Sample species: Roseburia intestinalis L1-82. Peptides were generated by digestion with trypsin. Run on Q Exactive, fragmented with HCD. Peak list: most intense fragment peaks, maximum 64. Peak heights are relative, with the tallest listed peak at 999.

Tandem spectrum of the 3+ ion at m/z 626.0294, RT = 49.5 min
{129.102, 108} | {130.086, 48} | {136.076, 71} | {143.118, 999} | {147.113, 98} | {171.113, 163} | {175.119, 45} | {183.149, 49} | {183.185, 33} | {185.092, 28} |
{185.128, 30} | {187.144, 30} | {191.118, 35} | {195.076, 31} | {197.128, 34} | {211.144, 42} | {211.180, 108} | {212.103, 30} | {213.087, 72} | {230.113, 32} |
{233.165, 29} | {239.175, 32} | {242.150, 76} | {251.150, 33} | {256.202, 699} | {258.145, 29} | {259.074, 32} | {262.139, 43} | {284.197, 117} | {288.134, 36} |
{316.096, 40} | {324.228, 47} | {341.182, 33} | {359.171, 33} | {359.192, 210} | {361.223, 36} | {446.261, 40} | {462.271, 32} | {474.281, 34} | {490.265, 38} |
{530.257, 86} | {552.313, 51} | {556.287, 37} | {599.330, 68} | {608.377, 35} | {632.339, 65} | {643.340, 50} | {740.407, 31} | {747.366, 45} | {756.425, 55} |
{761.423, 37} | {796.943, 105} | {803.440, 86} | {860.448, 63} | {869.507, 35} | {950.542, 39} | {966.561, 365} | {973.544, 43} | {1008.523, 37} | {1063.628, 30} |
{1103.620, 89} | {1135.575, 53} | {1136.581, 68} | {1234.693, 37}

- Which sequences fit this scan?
    [+57.0215]-LLAGTFLHPILIGNPDK	strong

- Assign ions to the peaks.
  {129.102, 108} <y1-H2O> | {130.086, 48} <y1-NH3> | {136.076, 71} <?> | {143.118, 999} <a1> | {147.113, 98} <y1> | {171.113, 163} <b1> | {175.119, 45} <?> | {183.149, 49} <int. PI-CO> | {183.185, 33} <?> | {185.092, 28} <int. PD-CO> |
{185.128, 30} <int. LA> | {187.144, 30} <?> | {191.118, 35} <?> | {195.076, 31} <?> | {197.128, 34} <?> | {211.144, 42} <int. PI> | {211.180, 108} <?> | {212.103, 30} <int. NP> | {213.087, 72} <int. PD> | {230.113, 32} <int. AGT> |
{233.165, 29} <?> | {239.175, 32} <?> | {242.150, 76} <int. LAG> | {251.150, 33} <int. LH> | {256.202, 699} <a2> | {258.145, 29} <?> | {259.074, 32} <?> | {262.139, 43} <y2> | {284.197, 117} <b2> | {288.134, 36} <?> |
{316.096, 40} <?> | {324.228, 47} <int. PIL> | {341.182, 33} <y3-H2O> | {359.171, 33} <?> | {359.192, 210} <y3> | {361.223, 36} <?> | {446.261, 40} <?> | {462.271, 32} <?> | {474.281, 34} <?> | {490.265, 38} <?> |
{530.257, 86} <y5> | {552.313, 51} <y10++> | {556.287, 37} <?> | {599.330, 68} <?> | {608.377, 35} <int. PILIGN> | {632.339, 65} <?> | {643.340, 50} <y6> | {740.407, 31} <?> | {747.366, 45} <?> | {756.425, 55} <y7> |
{761.423, 37} <y14++> | {796.943, 105} <y15++> | {803.440, 86} <?> | {860.448, 63} <?> | {869.507, 35} <y8> | {950.542, 39} <?> | {966.561, 365} <y9> | {973.544, 43} <?> | {1008.523, 37} <?> | {1063.628, 30} <?> |
{1103.620, 89} <y10> | {1135.575, 53} <?> | {1136.581, 68} <?> | {1234.693, 37} <?>

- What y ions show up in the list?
  y1, y2, y3, y5, y6, y7, y8, y9, y10, y14 and y15.

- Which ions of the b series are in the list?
  b1 and b2.

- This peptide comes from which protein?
  Phosphate acetyltransferase (pta, C7GFE6), residues 54 to 70.

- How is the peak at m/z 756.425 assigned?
  The signal at m/z 756.425 is annotated y7: the last 7 residues (LIGNPDK), charge 1+.